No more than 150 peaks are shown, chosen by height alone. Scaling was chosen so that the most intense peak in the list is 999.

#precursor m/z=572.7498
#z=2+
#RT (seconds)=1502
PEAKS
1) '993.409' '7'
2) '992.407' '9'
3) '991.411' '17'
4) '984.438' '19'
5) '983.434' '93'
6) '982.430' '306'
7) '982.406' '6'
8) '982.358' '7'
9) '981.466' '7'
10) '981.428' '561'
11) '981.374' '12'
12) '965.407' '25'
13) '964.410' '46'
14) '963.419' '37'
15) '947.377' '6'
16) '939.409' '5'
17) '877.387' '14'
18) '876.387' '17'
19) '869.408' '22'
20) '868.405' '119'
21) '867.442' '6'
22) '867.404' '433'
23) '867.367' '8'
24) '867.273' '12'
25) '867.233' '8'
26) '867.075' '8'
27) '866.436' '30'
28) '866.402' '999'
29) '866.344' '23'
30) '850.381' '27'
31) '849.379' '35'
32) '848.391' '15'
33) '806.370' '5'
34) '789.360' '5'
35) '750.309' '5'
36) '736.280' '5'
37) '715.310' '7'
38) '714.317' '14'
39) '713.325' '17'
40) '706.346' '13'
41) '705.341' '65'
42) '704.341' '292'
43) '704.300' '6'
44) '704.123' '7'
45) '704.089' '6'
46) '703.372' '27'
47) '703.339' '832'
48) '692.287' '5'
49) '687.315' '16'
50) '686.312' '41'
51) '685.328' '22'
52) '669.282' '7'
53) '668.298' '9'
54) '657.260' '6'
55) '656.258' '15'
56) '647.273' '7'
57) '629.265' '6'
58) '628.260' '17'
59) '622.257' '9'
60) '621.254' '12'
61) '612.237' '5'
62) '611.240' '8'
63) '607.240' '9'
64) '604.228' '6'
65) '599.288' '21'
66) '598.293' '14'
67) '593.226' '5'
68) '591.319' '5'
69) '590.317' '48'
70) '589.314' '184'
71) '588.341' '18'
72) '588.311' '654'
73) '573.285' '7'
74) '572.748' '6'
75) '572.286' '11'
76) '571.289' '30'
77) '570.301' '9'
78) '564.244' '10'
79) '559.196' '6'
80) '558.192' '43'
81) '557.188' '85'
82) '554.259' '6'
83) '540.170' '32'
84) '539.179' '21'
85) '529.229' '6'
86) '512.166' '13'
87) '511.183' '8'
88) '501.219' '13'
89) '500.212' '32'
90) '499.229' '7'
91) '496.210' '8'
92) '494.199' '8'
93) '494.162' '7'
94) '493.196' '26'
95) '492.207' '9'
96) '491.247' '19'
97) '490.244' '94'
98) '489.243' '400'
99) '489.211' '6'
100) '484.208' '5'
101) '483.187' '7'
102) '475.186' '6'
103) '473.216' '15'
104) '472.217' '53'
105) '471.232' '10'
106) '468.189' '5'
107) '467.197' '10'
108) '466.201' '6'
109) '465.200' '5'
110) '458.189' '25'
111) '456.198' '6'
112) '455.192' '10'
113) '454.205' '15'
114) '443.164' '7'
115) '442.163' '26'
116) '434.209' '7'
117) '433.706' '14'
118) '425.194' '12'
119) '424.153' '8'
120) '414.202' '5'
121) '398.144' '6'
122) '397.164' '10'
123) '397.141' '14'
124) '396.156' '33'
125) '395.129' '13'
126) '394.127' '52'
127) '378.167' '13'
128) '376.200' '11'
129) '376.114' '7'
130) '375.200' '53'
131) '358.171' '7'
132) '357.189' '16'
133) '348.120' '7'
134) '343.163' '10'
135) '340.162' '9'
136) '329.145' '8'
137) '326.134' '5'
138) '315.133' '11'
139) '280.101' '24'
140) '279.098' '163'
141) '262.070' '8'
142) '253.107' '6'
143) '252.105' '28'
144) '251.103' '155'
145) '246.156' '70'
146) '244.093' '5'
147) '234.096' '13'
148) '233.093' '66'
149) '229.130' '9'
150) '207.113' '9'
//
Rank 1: YDYDVNEAR (prob. 99%)
Molecular formula: C49H69N13O19
Precursor error: +1.6 ppm
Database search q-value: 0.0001
Order taken from the database: A8-R9
Explained peaks:
229.13: y2-NH3
244.09: NE internal
246.16: y2
251.10: a2
252.11: a2 M+1
253.11: a2 M+2
279.10: b2
280.10: b2 M+1
315.13: NEA internal
329.15: DVN internal
343.16: VNE internal
357.19: y3-H2O
358.17: y3-NH3
375.20: y3
376.20: y3 M+1
378.17: YDV internal
394.13: DYD internal
395.13: DYD internal M+1
414.20: VNEA internal
424.15: b3-H2O
425.19: y7-NH3^2
433.71: y7^2
434.21: y7^2 M+1
442.16: b3
443.16: b3 M+1
458.19: DVNE internal
471.23: y4-H2O
472.22: y4-NH3
473.22: y4-NH3 M+1
489.24: y4
490.24: y4 M+1
491.25: y4 M+2
492.21: YDVN internal
493.20: DYDV internal
494.20: DYDV internal M+1
539.18: b4-H2O
557.19: b4
558.19: b4 M+1
559.20: b4 M+2
570.30: y5-H2O
572.75: p^2
588.31: y5
589.31: y5 M+1
590.32: y5 M+2
591.32: y5 M+3
628.26: a5
629.27: a5 M+1
656.26: b5
657.26: b5 M+1
685.33: y6-H2O
686.31: y6-NH3
687.32: y6-NH3 M+1
703.34: y6
848.39: y7-H2O
849.38: y7-NH3
850.38: y7-NH3 M+1
866.40: y7
963.42: y8-H2O
964.41: y8-NH3
965.41: y8-NH3 M+1
981.43: y8

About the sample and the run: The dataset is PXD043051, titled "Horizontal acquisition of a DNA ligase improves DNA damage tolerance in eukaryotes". The biological material was derived from Adineta vaga. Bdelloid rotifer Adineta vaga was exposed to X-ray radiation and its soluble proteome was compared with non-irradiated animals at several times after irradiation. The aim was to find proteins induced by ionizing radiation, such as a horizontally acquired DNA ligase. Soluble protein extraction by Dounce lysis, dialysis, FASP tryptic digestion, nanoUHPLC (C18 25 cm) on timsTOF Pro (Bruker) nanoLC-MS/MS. Sample conditions: material: whole animal soluble protein extract. The proteins had been digested by trypsin. The mass spectrometer used for acquisition was timsTOF Pro.